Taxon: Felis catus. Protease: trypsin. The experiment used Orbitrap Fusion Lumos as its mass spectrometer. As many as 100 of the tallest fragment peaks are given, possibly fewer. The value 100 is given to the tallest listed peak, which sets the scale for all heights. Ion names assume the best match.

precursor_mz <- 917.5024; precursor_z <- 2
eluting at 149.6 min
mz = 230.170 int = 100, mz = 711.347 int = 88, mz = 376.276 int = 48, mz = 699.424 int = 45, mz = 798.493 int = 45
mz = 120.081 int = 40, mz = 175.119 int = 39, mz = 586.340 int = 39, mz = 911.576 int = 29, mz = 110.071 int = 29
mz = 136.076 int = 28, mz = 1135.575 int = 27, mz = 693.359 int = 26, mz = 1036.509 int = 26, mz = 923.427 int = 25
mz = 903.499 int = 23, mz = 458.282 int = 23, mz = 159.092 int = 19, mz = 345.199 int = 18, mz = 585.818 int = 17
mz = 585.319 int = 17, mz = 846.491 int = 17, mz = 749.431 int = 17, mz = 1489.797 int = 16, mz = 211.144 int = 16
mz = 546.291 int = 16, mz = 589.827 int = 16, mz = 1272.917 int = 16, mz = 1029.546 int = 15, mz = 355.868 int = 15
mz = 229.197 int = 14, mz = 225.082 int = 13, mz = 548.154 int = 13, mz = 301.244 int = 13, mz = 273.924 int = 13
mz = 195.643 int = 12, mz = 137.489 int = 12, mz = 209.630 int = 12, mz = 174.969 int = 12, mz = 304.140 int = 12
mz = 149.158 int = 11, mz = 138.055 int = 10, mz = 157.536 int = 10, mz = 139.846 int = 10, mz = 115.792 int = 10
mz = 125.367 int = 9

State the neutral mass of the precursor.
Mass (neutral) 1832.990 Da, computed as (m/z − 1.00728) × 2.

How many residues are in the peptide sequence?
13 residues long.

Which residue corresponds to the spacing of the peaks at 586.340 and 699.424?
Between the peaks lies a gap of 113.084, matching leucine or isoleucine (L/I), for which the residue mass is 113.084.

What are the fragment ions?
175.119 = y1, 711.347 = y5, 923.427 = y7, 1036.509 = y8, 1135.575 = y9, 1489.797 = y12, 345.199 = b1, 458.282 = b2, 586.340 = b3, 699.424 = b4, 798.493 = b5, 911.576 = b6, 211.144 = internal LP, 120.081 = immonium F, 136.076 = immonium Y, 230.170 = cleaved tag

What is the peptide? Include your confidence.
(+229.16)-DLQLVLPDYFPER [0.99]

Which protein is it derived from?
BTB domain-containing protein (KCTD12, A0ABI7WJX0), residues 98 to 110.